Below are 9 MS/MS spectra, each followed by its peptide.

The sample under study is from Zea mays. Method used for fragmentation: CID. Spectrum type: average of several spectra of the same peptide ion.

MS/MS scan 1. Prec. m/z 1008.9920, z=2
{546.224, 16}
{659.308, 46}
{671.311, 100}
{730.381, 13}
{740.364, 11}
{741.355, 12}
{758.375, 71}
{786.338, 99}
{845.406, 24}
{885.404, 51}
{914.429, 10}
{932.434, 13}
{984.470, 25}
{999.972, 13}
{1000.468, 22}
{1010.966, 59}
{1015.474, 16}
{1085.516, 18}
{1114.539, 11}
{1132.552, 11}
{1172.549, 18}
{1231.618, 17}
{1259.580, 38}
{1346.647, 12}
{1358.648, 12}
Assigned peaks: 671.311 [y6]; 786.338 [y7]; 758.375 [b7]; 885.404 [y8]; 659.308 [b6]; 1259.580 [y12]; 984.470 [y9]; 845.406 [b8]; 1000.468 [parent-NH3 2+]; 1172.549 [y11]; 1085.516 [y10]; 1231.618 [b12]; 546.224 [b5]; 1015.474 [b10-H2O]; 999.972 [parent-H2O 2+]; 932.434 [b9]; 730.381 [a7]; 741.355 [b7-NH3]; 1358.648 [y13]; 1346.647 [b13]; 740.364 [b7-H2O]; 1132.552 [b11]; 1114.539 [b11-H2O]; 914.429 [b9-H2O]
Interpretation: GVTC(cam)QLVSSTVVDPNNGNR (confidence 99%)
PTMs: carbamidomethylation on C4

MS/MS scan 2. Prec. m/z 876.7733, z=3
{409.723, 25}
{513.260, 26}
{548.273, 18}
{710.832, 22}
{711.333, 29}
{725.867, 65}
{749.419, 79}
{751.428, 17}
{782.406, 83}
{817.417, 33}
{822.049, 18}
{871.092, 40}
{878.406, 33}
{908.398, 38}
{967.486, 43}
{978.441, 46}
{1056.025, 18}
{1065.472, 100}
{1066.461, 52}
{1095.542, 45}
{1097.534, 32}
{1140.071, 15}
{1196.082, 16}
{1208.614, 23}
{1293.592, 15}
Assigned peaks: 1065.472 [y10]; 782.406 [b15 2+]; 749.419 [b7]; 725.867 [b14 2+]; 1066.461 [y10 isotope]; 978.441 [y9]; 1095.542 [b11]; 967.486 [b9]; 871.092 [parent-NH3 3+]; 817.417 [b16-NH3 2+]; 711.333 [y13 2+ isotope]; 409.723 [b8-H2O 2+]; 1208.614 [b12]; 710.832 [y13 2+]; 548.273 [b11 2+]
Interpretation: HGSQILLSMGALQNLSAC(cam)NLMGGQK (confidence 90%)
PTMs: carbamidomethylation on C18

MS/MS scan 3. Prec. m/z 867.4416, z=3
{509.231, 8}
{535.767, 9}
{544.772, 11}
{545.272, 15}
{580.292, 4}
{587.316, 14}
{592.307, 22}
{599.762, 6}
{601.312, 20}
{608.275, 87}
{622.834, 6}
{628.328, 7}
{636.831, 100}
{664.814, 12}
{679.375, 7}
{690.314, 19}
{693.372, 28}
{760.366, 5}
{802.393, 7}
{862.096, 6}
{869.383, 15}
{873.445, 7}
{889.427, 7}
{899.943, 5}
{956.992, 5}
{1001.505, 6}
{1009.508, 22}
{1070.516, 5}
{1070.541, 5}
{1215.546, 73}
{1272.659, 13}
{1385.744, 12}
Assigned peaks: 636.831 [b11 2+]; 608.275 [y12 2+]; 1215.546 [y12]; 693.372 [b12 2+]; 592.307 [b10-H2O 2+]; 601.312 [b10 2+]; 1272.659 [b11]; 664.814 [y13 2+]; 1385.744 [b12]; 544.772 [b9 2+]; 535.767 [b9-H2O 2+]; 889.427 [y9]; 802.393 [y8]; 873.445 [b7]; 1001.505 [b8]; 599.762 [y12-NH3 2+]; 899.943 [b16 2+]; 760.366 [b6]; 1070.516 [b9-H2O]
Interpretation: LAQHYFLQSIAIPDNSLPDGTGSR (confidence 90%)
PTMs: none

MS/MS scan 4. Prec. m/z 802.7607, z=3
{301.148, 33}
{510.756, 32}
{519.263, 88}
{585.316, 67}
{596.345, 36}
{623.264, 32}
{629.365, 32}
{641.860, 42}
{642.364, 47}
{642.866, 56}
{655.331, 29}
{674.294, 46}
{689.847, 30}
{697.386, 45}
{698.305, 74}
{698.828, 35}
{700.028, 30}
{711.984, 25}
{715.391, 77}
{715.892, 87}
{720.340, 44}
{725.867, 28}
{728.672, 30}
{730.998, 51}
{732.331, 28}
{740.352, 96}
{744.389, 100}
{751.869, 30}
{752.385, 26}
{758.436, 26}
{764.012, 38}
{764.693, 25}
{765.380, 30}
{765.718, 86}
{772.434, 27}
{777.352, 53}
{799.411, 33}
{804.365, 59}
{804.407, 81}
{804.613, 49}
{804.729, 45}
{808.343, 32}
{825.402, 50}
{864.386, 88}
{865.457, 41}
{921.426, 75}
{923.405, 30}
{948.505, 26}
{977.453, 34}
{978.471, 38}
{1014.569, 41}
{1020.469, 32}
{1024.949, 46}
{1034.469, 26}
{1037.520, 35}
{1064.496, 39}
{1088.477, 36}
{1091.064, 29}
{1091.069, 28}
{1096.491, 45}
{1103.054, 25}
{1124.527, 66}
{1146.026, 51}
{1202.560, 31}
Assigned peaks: 864.386 [y9]; 715.892 [b13 2+ isotope]; 715.391 [b13 2+]; 585.316 [b11 2+]; 1124.527 [y11]; 642.866 [b12 2+ 2nd isotope]; 777.352 [y8]; 642.364 [b12 2+ isotope]; 720.340 [y7]; 641.860 [b12 2+]; 978.471 [y10 isotope]; 977.453 [y10]; 751.869 [y14 2+]
Interpretation: IPVHVSSIAHQLFISGSASGWGR (confidence 90%)
PTMs: none

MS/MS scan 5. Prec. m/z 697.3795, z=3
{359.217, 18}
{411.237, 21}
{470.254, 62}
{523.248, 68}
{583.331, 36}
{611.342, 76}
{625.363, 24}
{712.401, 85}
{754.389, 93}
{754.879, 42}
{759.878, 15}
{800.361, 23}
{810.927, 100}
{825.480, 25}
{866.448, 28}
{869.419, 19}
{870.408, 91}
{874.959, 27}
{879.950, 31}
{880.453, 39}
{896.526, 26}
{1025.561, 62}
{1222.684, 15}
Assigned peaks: 810.927 [y15 2+]; 754.389 [b7]; 712.401 [y6]; 611.342 [y11 2+]; 1025.561 [y9]; 470.254 [b4]; 583.331 [b5]; 866.448 [y16-NH3 2+]; 874.959 [y16 2+]; 896.526 [y8]; 825.480 [y7]; 625.363 [y5]; 411.237 [y3]; 869.419 [b8]
Interpretation: LDIQINGDPVEALSTIVHR (confidence 99%)
PTMs: none

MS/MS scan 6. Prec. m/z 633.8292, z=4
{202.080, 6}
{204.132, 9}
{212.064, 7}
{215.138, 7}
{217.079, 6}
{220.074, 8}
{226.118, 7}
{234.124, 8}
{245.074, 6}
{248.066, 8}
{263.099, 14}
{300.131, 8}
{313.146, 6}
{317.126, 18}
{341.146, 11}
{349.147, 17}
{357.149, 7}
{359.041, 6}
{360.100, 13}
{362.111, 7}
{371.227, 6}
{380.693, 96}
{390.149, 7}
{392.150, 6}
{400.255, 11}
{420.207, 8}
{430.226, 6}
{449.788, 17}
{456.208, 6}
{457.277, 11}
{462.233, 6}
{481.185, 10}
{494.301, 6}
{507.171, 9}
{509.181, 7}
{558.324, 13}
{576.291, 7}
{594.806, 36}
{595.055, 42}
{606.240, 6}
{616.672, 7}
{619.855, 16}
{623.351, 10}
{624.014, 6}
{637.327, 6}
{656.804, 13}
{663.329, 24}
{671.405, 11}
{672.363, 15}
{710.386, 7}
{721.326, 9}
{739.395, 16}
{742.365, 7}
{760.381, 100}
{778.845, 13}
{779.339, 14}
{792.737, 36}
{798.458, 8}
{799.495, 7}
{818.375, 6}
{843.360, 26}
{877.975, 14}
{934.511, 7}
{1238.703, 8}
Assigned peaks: 595.055 [y22 4+ isotope]; 594.806 [y22 4+]; 792.737 [y22 3+]; 317.126 [b3]; 449.788 [y9 2+]; 349.147 [int SNF]; 619.855 [y13 2+]; 739.395 [y21 3+]; 672.363 [y19 3+]; 877.975 [y17 2+]; 558.324 [y6]; 341.146 [int PGAD]; 671.405 [y7]; 400.255 [y4]; 457.277 [y5]; 623.351 [y18 3+]; 204.132 [y2]; 1238.703 [y13]; 362.111 [int C(cam)SN]; 710.386 [y20 3+]; 799.495 [y8]; 934.511 [y18 2+]; 226.118 [int PGA]; 509.181 [int C(cam)SNF]; 462.233 [int SNFL]
Interpretation: GVC(cam)SNFLC(cam)DLKPGADVKITGPVGK (confidence 99%)
PTMs: carbamidomethylation on C3 and carbamidomethylation on C8

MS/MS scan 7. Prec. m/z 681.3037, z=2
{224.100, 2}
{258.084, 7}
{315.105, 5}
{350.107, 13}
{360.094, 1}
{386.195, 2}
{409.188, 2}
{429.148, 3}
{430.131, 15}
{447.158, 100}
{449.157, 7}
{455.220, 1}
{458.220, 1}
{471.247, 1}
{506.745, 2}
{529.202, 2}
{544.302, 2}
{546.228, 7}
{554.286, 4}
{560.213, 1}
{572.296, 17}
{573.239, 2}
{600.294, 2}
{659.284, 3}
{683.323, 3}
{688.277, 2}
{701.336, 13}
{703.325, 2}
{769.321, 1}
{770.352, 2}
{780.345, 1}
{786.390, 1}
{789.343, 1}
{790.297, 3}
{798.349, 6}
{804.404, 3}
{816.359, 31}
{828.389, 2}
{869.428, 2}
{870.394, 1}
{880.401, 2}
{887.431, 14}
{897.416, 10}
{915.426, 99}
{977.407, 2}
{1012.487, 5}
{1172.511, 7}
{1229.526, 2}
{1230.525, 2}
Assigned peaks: 447.158 [y4]; 915.426 [b8]; 816.359 [b7]; 572.296 [b5]; 430.131 [y4-NH3]; 887.431 [a8]; 701.336 [b6]; 350.107 [y3]; 897.416 [b8-H2O]; 546.228 [y5]; 258.084 [int PC(cam)]; 1172.511 [b10]; 798.349 [b7-H2O]; 315.105 [int PC(cam)G]; 1012.487 [b9]; 554.286 [b5-H2O]; 790.297 [y7]; 683.323 [b6-H2O]; 429.148 [y4-H2O]; 386.195 [b3]; 1230.525 [b11 isotope]; 544.302 [a5]; 529.202 [y5-NH3]; 506.745 [b9 2+]; 1229.526 [b11]; 458.220 [b8 2+]; 455.220 [b4-H2O]
Interpretation: KQESVEDVPC(cam)GN (confidence 99%)
PTMs: carbamidomethylation on C10

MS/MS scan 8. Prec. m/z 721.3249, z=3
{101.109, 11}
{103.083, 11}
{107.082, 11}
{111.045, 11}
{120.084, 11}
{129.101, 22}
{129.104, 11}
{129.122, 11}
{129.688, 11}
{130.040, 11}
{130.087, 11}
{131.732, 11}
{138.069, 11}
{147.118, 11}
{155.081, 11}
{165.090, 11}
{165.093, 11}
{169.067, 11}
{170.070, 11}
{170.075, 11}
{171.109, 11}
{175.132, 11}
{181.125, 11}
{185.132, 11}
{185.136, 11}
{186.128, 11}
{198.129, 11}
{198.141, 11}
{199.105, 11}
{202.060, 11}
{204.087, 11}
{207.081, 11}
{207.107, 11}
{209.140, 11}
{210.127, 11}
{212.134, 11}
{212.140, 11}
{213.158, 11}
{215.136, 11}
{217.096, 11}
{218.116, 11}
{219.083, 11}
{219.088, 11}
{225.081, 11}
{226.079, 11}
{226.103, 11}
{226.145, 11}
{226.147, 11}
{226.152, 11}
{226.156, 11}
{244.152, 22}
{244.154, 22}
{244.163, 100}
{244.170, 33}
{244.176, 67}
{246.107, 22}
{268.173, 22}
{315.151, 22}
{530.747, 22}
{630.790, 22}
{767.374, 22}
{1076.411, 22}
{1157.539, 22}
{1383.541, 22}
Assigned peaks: 244.163 [y2]; 268.173 [b3-CH4SO]; 767.374 [y6]; 1157.539 [y9]; 1383.541 [y11]; 101.109 [imm K]; 120.084 [imm F]; 129.104 [y1-H2O]; 130.087 [y1-NH3]; 147.118 [y1]; 185.132 [b2]; 226.156 [y2-H2O]
Interpretation: LAM(ox)AM(ox)KTPEDQM(ox)FNFDPK (confidence 90%)
PTMs: oxidation on M3, oxidation on M5 and oxidation on M12

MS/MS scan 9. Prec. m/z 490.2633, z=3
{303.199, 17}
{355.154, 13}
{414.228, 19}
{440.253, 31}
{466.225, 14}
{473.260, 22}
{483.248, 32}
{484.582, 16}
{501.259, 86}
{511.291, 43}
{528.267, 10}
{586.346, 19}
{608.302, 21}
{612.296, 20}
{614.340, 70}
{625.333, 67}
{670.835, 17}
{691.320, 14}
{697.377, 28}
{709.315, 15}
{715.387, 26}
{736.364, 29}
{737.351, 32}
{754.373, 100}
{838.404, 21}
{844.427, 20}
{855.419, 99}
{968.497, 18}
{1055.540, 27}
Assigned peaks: 754.373 [y7]; 855.419 [y8]; 501.259 [b5]; 614.340 [b6]; 625.333 [y6]; 511.291 [y5]; 737.351 [y7-NH3]; 483.248 [b5-H2O]; 440.253 [y4]; 736.364 [y7-H2O]; 697.377 [b7-H2O]; 1055.540 [y10]; 715.387 [b7]; 473.260 [a5]; 608.302 [y6-NH3]; 844.427 [b8]; 612.296 [b12 2+]; 586.346 [a6]; 414.228 [b4]; 968.497 [y9]; 303.199 [y3]; 670.835 [y13 2+]; 484.582 [parent-NH3 3+]; 528.267 [y10 2+]
Interpretation: KDGISLTENAHGVK (confidence 99%)
PTMs: none